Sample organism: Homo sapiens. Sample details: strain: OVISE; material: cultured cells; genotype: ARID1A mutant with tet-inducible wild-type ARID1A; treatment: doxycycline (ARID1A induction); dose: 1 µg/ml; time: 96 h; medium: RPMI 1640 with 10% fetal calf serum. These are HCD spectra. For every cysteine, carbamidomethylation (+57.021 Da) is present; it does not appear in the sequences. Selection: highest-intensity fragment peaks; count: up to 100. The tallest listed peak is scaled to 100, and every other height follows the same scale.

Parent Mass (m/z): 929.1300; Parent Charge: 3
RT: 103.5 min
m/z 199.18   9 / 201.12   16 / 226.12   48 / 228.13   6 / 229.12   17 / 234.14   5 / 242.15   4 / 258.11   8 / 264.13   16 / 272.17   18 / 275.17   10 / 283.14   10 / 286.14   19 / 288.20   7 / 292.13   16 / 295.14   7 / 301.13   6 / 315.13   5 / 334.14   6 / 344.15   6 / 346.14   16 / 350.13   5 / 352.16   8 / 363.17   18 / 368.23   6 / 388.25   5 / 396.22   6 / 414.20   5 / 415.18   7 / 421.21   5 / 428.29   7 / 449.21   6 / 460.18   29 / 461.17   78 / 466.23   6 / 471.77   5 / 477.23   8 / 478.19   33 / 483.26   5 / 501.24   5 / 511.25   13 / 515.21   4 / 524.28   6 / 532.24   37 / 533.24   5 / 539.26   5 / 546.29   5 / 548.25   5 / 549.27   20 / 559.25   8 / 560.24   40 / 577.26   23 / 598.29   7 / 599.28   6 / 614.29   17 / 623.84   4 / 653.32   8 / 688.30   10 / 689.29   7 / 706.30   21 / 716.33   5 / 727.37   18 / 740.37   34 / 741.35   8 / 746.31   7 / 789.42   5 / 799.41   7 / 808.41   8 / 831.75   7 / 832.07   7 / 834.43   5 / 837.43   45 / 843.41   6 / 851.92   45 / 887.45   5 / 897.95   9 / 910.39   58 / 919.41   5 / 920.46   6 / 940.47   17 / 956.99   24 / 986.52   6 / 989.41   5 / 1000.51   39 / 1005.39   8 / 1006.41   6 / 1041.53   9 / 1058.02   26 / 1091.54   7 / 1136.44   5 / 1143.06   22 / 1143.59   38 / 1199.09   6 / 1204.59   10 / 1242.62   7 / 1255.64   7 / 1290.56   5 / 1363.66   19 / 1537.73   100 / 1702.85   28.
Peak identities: 234.14 y2; 477.23 y4; 614.29 y5; 727.37 y6; 546.29 y9^2+; 1363.66 y13; 1702.85 y16; 851.92 y16^2+; 956.99 y18^2+; 1000.51 y19^2+; 1058.02 y20^2+; 1143.06 y22^2+; 1255.64 y24^2+; 843.41 y16-17^2+; 258.11 b3-18; 653.32 b7-18
Top hit: STSPQGLDSPLPLEGSGAHQVLHNESK
Est. probability: 90%
Theoretical neutral mass: 2784.3678 Da
Source protein: Protein FAM83H (FAM83H, Q6ZRV2)
Position in protein: 842-868
Taxon: Homo sapiens
Order not fixed by the main ion series: S1-S3, P4-Q5, G6-L7, P10-L11, P12-E14, G15-A18, H19-V21, N24-E25, S26-K27